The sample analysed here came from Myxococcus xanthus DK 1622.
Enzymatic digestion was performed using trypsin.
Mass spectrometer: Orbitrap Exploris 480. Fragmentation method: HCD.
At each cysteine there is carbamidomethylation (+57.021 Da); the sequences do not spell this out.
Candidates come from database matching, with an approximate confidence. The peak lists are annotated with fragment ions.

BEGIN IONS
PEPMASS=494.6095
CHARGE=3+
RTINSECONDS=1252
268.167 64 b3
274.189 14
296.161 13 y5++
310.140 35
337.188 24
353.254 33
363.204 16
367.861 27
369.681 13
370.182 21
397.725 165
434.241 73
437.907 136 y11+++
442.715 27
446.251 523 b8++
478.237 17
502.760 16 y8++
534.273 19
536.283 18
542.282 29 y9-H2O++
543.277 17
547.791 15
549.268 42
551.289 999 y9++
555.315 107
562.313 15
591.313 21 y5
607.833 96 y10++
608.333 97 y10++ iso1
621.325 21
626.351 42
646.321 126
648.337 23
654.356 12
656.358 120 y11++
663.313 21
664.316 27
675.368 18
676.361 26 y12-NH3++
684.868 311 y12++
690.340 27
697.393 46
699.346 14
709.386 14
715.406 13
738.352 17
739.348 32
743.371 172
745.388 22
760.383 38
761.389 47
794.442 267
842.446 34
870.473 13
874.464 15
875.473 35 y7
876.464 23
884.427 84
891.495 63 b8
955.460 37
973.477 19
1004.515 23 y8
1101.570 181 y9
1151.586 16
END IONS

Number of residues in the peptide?
The peptide has 13 residues.

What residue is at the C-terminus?
K, that is, lysine.

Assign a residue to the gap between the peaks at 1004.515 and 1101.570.
The gap amounts to 97.055; the matching residue is proline (P) at residue mass 97.053.

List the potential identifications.
LGPLPEQRPFEAK, 0.99